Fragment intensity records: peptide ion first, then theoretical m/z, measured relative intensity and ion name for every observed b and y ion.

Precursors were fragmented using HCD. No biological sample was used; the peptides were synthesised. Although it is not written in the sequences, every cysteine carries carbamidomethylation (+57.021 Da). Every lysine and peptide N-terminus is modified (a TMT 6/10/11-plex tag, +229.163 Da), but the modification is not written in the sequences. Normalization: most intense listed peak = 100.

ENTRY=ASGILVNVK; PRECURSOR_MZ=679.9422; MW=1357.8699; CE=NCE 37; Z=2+
558.345=100 (b4),
376.276=91 (y1),
589.387=85 (y3),
770.497=69 (b6),
884.540=67 (b7),
688.456=59 (y4),
445.261=57 (b3),
301.207=55 (b1),
801.540=55 (y5),
1058.677=38 (y8),
475.344=37 (y2),
983.609=32 (b8),
388.239=28 (b2),
971.645=20 (y7),
914.624=9 (y6)
$$$$

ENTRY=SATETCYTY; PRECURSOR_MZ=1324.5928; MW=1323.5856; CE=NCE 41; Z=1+
317.202=100 (b1),
618.330=80 (b4),
388.239=78 (b2),
489.287=68 (b3),
719.377=20 (b5),
879.408=10 (b6)
$$$$

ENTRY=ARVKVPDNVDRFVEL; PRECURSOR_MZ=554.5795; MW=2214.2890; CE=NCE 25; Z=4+
408.932=100 (b7^3+),
991.521=18 (y8),
695.405=14 (b14^3+),
518.312=9 (b10^3+),
652.391=8 (b13^3+),
479.970=7 (b9^3+),
132.102=6 (y1),
446.947=4 (b8^3+),
663.382=4 (y5),
338.239=3 (b5^3+),
778.409=3 (y6),
570.346=2 (b11^3+),
261.145=1 (y2),
619.368=1 (b12^3+)
$$$$

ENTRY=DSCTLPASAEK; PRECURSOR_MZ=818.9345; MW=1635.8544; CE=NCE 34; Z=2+
831.477=100 (y6),
806.392=60 (b5),
693.307=43 (b4),
376.276=32 (y1),
345.197=24 (b1),
663.387=16 (y4),
944.561=15 (y7),
505.318=13 (y2),
592.260=11 (b3),
1045.609=10 (y8),
1261.593=10 (b10),
1292.672=10 (y10),
432.229=9 (b2),
974.481=9 (b7),
1205.640=7 (y9),
576.355=6 (y3),
1132.551=5 (b9)
$$$$

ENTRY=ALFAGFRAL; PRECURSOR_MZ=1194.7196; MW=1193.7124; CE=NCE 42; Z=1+
301.207=100 (b1),
414.291=83 (b2),
561.360=51 (b3),
632.397=25 (b4),
689.418=20 (b5),
836.487=6 (b6),
506.309=3 (y4),
359.240=2 (y3),
563.330=2 (y5),
634.367=2 (y6),
781.436=2 (y7),
992.588=2 (b7)
$$$$

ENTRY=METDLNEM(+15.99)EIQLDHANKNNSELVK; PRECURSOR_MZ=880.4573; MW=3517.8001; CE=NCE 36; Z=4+
706.328=100 (b4),
856.496=97 (y11^2+),
819.412=83 (b5),
933.455=75 (b6),
376.276=60 (y1),
787.967=60 (y10^2+),
1062.497=60 (b7),
970.552=58 (y13^2+),
914.010=55 (y12^2+),
1034.581=38 (y14^2+),
752.448=37 (y9^2+),
1338.575=26 (b9),
588.428=23 (y3),
1091.123=22 (y15^2+),
475.344=19 (y2),
804.503=18 (y5),
1032.589=17 (y7),
490.253=16 (b2),
727.751=15 (y15^3+),
918.546=15 (y6),
591.301=13 (b3),
695.427=12 (y8^2+),
717.471=11 (y4),
1155.645=10 (y16^2+)
$$$$

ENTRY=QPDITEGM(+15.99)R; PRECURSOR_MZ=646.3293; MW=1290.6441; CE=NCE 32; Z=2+
358.229=100 (b1),
570.308=56 (b3),
934.430=33 (y8),
722.350=22 (y6),
913.483=22 (b6),
175.119=11 (y1),
379.176=11 (y3)
$$$$